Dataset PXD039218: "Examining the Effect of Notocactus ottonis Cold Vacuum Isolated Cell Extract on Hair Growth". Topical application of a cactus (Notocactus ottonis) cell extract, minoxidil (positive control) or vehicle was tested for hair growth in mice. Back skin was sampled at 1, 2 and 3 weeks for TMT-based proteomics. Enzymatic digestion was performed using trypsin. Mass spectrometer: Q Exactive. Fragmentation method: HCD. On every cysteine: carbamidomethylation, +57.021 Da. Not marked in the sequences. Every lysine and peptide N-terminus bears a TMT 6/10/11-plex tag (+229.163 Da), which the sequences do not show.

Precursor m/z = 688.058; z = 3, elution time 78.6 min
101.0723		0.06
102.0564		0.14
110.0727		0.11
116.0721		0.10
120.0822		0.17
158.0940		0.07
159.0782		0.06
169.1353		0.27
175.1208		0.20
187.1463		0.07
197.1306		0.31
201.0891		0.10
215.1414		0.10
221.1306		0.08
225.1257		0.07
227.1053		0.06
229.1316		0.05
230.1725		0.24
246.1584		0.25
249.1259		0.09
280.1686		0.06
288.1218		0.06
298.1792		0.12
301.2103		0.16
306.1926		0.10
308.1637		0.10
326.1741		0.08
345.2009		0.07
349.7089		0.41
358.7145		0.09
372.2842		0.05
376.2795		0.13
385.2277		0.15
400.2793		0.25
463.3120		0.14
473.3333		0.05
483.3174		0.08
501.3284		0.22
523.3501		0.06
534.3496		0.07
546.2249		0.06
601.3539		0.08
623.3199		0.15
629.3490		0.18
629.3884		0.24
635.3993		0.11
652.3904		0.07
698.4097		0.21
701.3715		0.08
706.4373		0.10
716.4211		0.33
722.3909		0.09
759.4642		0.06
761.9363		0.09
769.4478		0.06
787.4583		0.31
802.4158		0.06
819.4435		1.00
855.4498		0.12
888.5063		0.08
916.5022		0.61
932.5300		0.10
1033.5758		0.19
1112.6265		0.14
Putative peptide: AVTQSAEITIPVTFEAR
Match confidence: firm
Runners-up: none close
PTMs: only the fixed ones | Formula: C89[13C]4H153N22[15N]O29 | Bond coverage: 14 of 16 | Source protein: Heat shock protein beta-1 (Hspb1, P14602) | Precursor neutral mass: 2061.152 Da | Order not fixed by the main ion series: T13-E15
Identified fragments:
101.0723		0.06 (immonium Q)
102.0564		0.14 (immonium E)
110.0727		0.11 (?)
116.0721		0.10 (?)
120.0822		0.17 (immonium F)
158.0940		0.07 (y1-NH3)
159.0782		0.06 (SA internal)
169.1353		0.27 (PV-CO internal)
175.1208		0.20 (y1)
187.1463		0.07 (IT-CO internal)
197.1306		0.31 (PV internal)
201.0891		0.10 (AE internal)
215.1414		0.10 (IT internal)
221.1306		0.08 (TF-CO internal)
225.1257		0.07 (?)
227.1053		0.06 (?)
229.1316		0.05 (y2-NH3)
230.1725		0.24 (intact tag)
246.1584		0.25 (y2)
249.1259		0.09 (TF internal)
280.1686		0.06 (PVT-H2O internal)
288.1218		0.06 (SAE internal)
298.1792		0.12 (PVT internal)
301.2103		0.16 (b1)
306.1926		0.10 (?)
308.1637		0.10 (?)
326.1741		0.08 (?)
345.2009		0.07 (?)
349.7089		0.41 (?)
358.7145		0.09 (?)
372.2842		0.05 (a2)
376.2795		0.13 (?)
385.2277		0.15 (?)
400.2793		0.25 (b2)
463.3120		0.14 (?)
473.3333		0.05 (a3)
483.3174		0.08 (b3-H2O)
501.3284		0.22 (b3)
523.3501		0.06 (?)
534.3496		0.07 (?)
546.2249		0.06 (?)
601.3539		0.08 (?)
623.3199		0.15 (y5)
629.3490		0.18 (y11-H2O++)
629.3884		0.24 (b4)
635.3993		0.11 (?)
652.3904		0.07 (?)
698.4097		0.21 (b5-H2O)
701.3715		0.08 (?)
706.4373		0.10 (?)
716.4211		0.33 (b5)
722.3909		0.09 (y6)
759.4642		0.06 (a6)
761.9363		0.09 (?)
769.4478		0.06 (b6-H2O)
787.4583		0.31 (b6)
802.4158		0.06 (y7-NH3)
819.4435		1.00 (y7)
855.4498		0.12 (?)
888.5063		0.08 (a7)
916.5022		0.61 (b7)
932.5300		0.10 (y8)
1033.5758		0.19 (y9)
1112.6265		0.14 (b9-H2O)